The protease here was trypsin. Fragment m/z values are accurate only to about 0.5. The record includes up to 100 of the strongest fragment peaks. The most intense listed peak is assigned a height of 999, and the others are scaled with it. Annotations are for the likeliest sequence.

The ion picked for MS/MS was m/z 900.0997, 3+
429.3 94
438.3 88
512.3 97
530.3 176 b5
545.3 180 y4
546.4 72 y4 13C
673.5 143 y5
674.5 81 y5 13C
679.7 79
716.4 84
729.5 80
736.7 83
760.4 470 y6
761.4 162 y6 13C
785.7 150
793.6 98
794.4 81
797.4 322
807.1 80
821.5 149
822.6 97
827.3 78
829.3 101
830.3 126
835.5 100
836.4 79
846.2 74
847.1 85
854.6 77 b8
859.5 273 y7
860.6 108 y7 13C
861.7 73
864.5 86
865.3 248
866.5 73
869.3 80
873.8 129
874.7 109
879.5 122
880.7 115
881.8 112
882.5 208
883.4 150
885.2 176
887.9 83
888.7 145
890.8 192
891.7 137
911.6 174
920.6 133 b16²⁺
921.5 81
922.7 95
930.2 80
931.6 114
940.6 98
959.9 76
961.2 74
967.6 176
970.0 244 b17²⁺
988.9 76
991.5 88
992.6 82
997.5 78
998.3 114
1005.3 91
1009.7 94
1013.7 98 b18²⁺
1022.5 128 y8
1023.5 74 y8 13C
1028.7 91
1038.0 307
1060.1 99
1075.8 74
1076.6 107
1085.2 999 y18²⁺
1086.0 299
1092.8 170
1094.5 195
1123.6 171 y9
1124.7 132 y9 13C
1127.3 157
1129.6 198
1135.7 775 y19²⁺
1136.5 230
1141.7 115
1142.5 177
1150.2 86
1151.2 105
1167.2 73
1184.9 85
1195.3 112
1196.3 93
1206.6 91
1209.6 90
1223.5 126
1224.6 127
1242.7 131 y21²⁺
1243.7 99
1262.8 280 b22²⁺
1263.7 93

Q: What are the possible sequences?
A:
  DVDVTPNLNEVESYTYVSQEQLR [99%]

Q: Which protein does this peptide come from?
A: isopentenyl-diphosphate Delta-isomerase (A0A8W8MEY7), residues 187 to 209.

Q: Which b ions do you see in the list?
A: b5, b8, b16, b17, b18 and b22.